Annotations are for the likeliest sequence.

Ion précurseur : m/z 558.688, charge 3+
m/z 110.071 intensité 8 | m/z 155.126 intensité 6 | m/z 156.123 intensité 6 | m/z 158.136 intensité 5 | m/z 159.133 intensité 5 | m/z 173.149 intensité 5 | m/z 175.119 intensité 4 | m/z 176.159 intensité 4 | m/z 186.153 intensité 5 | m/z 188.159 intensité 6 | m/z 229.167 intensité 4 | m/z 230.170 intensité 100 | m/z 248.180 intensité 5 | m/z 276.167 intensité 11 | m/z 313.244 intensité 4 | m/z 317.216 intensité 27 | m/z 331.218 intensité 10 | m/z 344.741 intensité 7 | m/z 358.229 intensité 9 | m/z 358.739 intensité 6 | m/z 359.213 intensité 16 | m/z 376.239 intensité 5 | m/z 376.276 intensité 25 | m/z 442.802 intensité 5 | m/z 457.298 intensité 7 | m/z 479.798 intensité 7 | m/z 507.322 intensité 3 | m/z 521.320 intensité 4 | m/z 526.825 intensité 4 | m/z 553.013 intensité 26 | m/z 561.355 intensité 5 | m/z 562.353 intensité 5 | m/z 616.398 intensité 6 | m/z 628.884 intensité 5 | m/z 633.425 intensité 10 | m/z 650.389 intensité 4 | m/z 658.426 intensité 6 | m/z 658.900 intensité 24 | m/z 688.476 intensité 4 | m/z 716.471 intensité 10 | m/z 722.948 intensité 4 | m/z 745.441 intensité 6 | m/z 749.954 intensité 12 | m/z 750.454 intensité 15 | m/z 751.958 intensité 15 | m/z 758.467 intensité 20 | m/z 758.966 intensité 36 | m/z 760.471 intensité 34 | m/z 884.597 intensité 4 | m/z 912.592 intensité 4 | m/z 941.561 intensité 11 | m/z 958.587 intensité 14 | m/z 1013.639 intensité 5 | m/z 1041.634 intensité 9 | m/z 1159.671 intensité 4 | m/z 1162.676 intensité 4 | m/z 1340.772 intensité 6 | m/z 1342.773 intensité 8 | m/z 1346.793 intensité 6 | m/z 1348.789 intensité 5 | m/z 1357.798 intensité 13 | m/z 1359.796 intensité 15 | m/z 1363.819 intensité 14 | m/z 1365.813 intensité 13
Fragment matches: [(376.276, "y1 +K[+229.1629]"), (633.425, "y3 +TR"), (317.216, "y3^2"), (958.587, "y6 +PVE"), (479.798, "y6^2"), (658.426, "y7^2 +K[+229.1629]"), (359.213, "b1 +[+229.1629]-E"), (716.471, "b2 +K[+229.1629]"), (358.739, "b2^2"), (912.592, "b4 +PV"), (1041.634, "b5 +E"), (521.320, "b5^2"), (616.398, "y3-NH3"), (745.441, "y4-NH3"), (941.561, "y6-NH3"), (331.218, "a1"), (688.476, "a2"), (884.597, "a4"), (1013.639, "a5"), (553.013, "parent-NH3^3"), (230.170, "tag ion")]
Putative peptide: [+229.1629]-EK[+229.1629]PVETRK[+229.1629]
Probability correct: 99%
Mods: a TMT 6/10/11-plex tag on the N-terminus, a TMT 6/10/11-plex tag on K2 and a TMT 6/10/11-plex tag on K8
Theoretical neutral mass: 1673.0444 Da
Cleavages seen: 5 of 7
From protein: Tropomodulin-2 (Tmod2, Q9JKK7)
Organism: Mus musculus
Order not fixed by the main ion series: P3-V4, T6-R7

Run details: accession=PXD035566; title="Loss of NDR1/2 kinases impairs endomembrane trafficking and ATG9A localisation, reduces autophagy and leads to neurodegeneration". Sample species: Mus musculus. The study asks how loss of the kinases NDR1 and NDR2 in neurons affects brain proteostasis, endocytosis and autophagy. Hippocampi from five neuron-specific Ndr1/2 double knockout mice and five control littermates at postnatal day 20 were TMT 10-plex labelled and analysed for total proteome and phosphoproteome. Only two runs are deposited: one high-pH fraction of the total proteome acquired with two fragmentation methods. Recorded for this sample: strain: C57BL/6J background; material: hippocampus; time: postnatal day 20; extract: total proteome (phospho-enrichment flow-through), high-pH reversed-phase fraction; tmt mix: 5 control and 5 Ndr1/2 double knockout hippocampi; fraction: high-pH fraction 4. Proteins were cut into peptides with trypsin. MS/MS on Orbitrap Eclipse, fragmentation by HCD.